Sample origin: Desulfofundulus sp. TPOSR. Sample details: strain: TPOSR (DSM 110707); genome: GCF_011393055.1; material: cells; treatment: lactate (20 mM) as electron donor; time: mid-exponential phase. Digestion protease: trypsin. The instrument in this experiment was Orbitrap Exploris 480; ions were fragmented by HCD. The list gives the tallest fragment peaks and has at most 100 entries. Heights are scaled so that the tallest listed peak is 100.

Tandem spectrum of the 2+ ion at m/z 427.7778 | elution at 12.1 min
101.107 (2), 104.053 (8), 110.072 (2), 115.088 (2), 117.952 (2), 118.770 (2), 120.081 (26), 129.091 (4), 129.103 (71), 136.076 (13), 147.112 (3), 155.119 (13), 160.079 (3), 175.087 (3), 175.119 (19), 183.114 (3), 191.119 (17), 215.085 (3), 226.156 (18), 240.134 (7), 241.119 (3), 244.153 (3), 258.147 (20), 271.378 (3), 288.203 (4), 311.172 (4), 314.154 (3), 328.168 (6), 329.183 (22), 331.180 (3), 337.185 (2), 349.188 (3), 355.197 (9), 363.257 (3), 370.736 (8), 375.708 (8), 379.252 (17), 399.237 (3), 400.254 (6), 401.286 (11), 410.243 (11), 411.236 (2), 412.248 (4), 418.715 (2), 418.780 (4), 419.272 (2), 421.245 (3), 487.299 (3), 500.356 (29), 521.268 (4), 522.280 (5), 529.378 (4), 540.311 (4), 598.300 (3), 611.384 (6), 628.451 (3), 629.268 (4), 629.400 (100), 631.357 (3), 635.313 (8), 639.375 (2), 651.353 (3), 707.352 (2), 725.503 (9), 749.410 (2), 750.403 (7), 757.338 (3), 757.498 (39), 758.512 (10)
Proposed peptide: PKEVLIR (almost certain, 99%)
Chemical formula: C39H71N11O10
Theoretical neutral mass: 853.5385 Da
Backbone bonds with an ion: 6 of 6
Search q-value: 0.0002
Neutral mass: 853.541 Da
Residues whose order the peaks leave open: none
Explained peaks:
m/z 629.400: y5
m/z 757.498: y6
m/z 500.356: y4
m/z 258.147: internal-KE
m/z 175.119: y1
m/z 226.156: b2
m/z 379.252: y6^2
m/z 401.286: y3
m/z 355.197: b3
m/z 370.736: y6-17^2
m/z 240.134: internal-KE-18
m/z 611.384: y5-18
m/z 288.203: y2
m/z 337.185: b3-18
m/z 101.107: immonium K